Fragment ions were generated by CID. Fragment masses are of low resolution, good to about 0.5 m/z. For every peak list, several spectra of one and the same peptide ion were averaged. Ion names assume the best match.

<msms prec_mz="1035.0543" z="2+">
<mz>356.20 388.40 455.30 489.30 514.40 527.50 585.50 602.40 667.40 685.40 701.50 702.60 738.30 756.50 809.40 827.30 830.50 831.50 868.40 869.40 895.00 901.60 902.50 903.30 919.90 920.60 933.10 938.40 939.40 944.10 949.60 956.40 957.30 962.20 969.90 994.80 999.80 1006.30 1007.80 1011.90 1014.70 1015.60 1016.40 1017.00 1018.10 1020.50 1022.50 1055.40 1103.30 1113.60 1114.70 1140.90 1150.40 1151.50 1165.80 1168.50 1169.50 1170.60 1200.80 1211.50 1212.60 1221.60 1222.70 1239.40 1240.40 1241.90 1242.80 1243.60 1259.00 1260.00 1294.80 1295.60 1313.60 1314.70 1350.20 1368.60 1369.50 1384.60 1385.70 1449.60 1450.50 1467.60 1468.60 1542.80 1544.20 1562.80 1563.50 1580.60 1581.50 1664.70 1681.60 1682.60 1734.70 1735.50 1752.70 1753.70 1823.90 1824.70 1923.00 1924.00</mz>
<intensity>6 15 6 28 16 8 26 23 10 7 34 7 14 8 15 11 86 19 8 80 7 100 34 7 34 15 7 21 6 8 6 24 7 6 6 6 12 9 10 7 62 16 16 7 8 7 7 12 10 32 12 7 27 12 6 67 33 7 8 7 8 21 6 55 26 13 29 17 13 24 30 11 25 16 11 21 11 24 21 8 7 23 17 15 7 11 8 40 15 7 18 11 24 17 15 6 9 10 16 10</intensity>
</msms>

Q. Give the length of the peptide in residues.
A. 20 residues in total.

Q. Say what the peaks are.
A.
- 388.40: y4
- 489.30: y5
- 602.40: y6
- 701.50: y7
- 830.50: y8
- 901.60: y9
- 1014.70: y10
- 1113.60: y11
- 1242.80: y12
- 1313.60: y13
- 1384.60: y14
- 919.90: y18^2
- 685.40: b6
- 756.50: b7
- 827.30: b8
- 956.40: b9
- 1055.40: b10
- 1168.50: b11
- 1239.40: b12
- 1368.60: b13
- 1467.60: b14
- 1580.60: b15
- 1752.70: b17
- 1823.90: b18
- 1923.00: b19
- 667.40: b6-18
- 738.30: b7-18
- 809.40: b8-18
- 938.40: b9-18
- 1150.40: b11-18
- 1221.60: b12-18
- 1449.60: b14-18
- 1562.80: b15-18
- 1211.50: a12
- 702.60: y7 13C
- 831.50: y8 13C
- 902.50: y9 13C
- 939.40: b9-18 13C
- 957.30: b9 13C
- 1015.60: y10 13C
- 1114.70: y11 13C
- 1151.50: b11-18 13C
- 1169.50: b11 13C
- 1222.70: b12-18 13C
- 1240.40: b12 13C
- 1314.70: y13 13C
- 1369.50: b13 13C
- 1385.70: y14 13C
- 1450.50: b14-18 13C
- 1468.60: b14 13C
- 1581.50: b15 13C
- 1753.70: b17 13C
- 1924.00: b19 13C

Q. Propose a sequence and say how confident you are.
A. ETPEEVAAEVLAEVITAAVK (99%)

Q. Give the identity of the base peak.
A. You are looking at y9 at m/z 901.60, which corresponds to the last 9 residues (AEVITAAVK), charge 1+.

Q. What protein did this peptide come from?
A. A-kinase anchor protein 8 (Akap8, Q63014), residues 564 to 583.

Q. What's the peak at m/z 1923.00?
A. The peak at m/z 1923.00 is b19: the first 19 residues (ETPEEVAAEVLAEVITAAV), charge 1+.